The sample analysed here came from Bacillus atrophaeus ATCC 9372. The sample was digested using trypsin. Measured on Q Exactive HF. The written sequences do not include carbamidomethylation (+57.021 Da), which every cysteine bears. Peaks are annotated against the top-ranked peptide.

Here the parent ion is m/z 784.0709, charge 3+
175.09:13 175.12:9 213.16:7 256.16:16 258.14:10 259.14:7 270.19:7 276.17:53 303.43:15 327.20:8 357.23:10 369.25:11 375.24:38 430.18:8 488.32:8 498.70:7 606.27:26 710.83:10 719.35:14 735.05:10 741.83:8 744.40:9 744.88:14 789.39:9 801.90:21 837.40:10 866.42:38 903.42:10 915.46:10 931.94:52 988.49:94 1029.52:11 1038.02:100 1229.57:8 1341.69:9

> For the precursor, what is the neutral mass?
Applying (m/z − 1.00728) × 3 yields 2349.191 Da.

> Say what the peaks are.
| m/z | ion |
|---|---|
| 606.27 | y5 |
| 719.35 | y6 +L |
| 915.46 | y8 +PV |
| 744.40 | y13++ |
| 801.90 | y14++ +D |
| 866.42 | y15++ +E |
| 931.94 | y16++ +M |
| 988.49 | y17++ +L |
| 276.17 | b2 +FK |
| 375.24 | b3 +V |
| 488.32 | b4 +L |
| 1038.02 | b18++ |
| 258.14 | y2-H2O |
| 259.14 | b2-NH3 |
| 357.23 | b3-H2O |
| 1029.52 | b18-NH3++ |
| 213.16 | int. VL |

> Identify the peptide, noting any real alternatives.
FKVLMEDISSREPVLSNEEK
Est. probability: 99%
Other contenders: none

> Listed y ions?
y5, y6, y8, y13, y14, y15, y16 and y17.

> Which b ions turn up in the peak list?
b2, b3, b4 and b18.